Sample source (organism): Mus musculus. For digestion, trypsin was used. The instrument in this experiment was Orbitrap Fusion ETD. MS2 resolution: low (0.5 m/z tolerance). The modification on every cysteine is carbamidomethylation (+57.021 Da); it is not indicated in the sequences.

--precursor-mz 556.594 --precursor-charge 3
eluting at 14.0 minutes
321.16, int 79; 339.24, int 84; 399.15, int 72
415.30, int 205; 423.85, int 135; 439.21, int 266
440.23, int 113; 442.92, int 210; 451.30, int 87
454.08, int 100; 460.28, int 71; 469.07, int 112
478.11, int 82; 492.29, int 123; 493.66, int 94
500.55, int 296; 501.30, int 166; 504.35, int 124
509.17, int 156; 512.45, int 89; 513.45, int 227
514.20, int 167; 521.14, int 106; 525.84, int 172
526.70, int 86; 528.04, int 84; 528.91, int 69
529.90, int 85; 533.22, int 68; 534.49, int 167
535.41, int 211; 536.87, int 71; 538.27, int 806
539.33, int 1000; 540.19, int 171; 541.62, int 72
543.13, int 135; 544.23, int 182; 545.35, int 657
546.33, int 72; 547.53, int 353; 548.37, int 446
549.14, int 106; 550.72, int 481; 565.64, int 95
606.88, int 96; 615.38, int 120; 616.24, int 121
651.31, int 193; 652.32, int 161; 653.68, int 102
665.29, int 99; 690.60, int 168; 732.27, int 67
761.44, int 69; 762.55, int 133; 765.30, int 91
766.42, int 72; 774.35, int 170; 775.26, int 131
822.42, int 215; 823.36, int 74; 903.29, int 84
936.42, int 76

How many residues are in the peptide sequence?
14 amino acid residues.

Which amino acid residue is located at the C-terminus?
K (lysine).

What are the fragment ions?
399.15	b3-H2O
423.85	b7^2
439.21	y3
469.07	y8^2
504.35	y9^2
509.17	b9^2
538.27	y4
550.72	precursor-H2O^3
565.64	b10^2
615.38	b11^2
651.31	y5
690.60	y12^2
732.27	b6
761.44	b13^2
765.30	y6
822.42	y7
823.36	y7 13C
903.29	b8
936.42	y8

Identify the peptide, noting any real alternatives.
CQKEDANGNIVYEK (99%)

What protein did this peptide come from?
Transmembrane glycoprotein NMB (Gpnmb, Q99P91), residues 105 to 118.